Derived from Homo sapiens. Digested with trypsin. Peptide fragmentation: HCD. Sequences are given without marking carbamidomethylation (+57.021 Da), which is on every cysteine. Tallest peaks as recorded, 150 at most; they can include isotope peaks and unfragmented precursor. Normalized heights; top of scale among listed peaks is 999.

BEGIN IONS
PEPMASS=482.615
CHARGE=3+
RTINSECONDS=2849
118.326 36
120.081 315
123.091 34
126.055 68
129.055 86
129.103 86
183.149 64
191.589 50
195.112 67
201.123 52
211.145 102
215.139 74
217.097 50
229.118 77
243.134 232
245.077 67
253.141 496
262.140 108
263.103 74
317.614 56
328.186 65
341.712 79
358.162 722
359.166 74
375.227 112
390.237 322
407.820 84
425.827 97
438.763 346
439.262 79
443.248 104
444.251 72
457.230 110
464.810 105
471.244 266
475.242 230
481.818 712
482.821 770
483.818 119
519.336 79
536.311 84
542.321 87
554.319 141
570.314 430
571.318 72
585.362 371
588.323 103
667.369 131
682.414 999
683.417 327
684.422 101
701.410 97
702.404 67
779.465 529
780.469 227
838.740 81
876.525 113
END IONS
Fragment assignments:
y2: 262.140
y3: 375.227
y5: 585.362
y6: 682.414
y6++: 341.712
y7: 779.465
y7++: 390.237
y8: 876.525
y8++: 438.763
b2: 243.134
b3: 358.162
b4: 471.244
b5: 570.314
b6: 667.369
y1-H2O: 129.103
a2: 215.139
a4: 443.248
a5: 542.321
int(PI-CO): 183.149
int(PP): 195.112
int(DL-CO): 201.123
int(PI): 211.145
int(DL): 229.118
int(ED): 245.077
int(DLV): 328.186
int(EDLV): 457.230
int(PPIID): 536.311
b3 isotope: 359.166
y8++ isotope: 439.262
b5 isotope: 571.318
y6 isotope: 683.417
y6 2nd isotope: 684.422
y7 isotope: 780.469
Candidate: LEDLVPPPPIIDK - 0.99
Explained intensity: 62% | Bond coverage: 9 of 12 | Source protein: Nuclear receptor subfamily 4immunitygroup A member 1 (NR4A1, P22736) | Location: 578-590 | Species: Homo sapiens | Precursor neutral mass: 1444.823 Da